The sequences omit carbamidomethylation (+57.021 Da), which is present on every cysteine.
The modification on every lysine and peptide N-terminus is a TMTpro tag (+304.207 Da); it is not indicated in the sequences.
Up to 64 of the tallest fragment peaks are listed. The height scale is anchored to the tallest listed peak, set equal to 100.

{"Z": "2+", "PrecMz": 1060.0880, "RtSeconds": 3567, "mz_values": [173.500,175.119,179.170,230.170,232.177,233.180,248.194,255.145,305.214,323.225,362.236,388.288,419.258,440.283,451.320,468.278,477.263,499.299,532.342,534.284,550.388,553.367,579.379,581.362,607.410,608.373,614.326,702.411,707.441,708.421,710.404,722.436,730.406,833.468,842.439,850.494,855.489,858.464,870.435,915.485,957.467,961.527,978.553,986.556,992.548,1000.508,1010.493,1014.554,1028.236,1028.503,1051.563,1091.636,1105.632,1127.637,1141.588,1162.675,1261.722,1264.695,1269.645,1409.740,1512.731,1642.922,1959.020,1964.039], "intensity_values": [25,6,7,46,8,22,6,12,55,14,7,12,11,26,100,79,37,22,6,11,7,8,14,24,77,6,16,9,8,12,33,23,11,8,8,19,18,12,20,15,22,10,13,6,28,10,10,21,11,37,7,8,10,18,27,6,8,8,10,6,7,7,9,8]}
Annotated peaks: y1 at 451.320, cleaved tag at 305.214, b2 at 477.263, y5 at 992.548, b8 at 1014.554, y4 at 855.489, b9 at 1127.637, b7 at 915.485, y2 at 579.379, y3 at 708.421, b6 at 858.464, b5 at 730.406, b3 at 534.284, y6 at 1105.632, a5 at 702.411, y8 at 1261.722, b10 at 1264.695, b1 at 362.236, y12 at 1642.922, a8 at 986.556
Peptide matches:
* GDGPVQGVIHFEQK	almost certain
Calculated mass: 2118.1719 Da
Mass error: -4.9 ppm
Backbone bonds with an ion: 12 of 13
Stretches of unproven order: P4-V5
Likely co-fragmented peptide: YLECSALQQDGVK, charge 2, m/z 1060.07; its peaks: y2 at 550.388, b2 at 581.362, y3 at 607.410, b3 at 710.404, y4 at 722.436, y5 at 850.494, b4 at 870.435, b5 at 957.467, y6 at 978.553, b6 at 1028.503, y7 at 1091.636, b7 at 1141.588, y8 at 1162.675, b8 at 1269.645, y10 at 1409.740, b10 at 1512.731

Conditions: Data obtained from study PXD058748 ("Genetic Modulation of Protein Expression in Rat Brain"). The sample under study is from Rattus norvegicus. Experimental condition: material: whole brain. Proteolysis: trypsin. The measurements used Orbitrap Fusion as the mass spectrometer and HCD for fragmentation.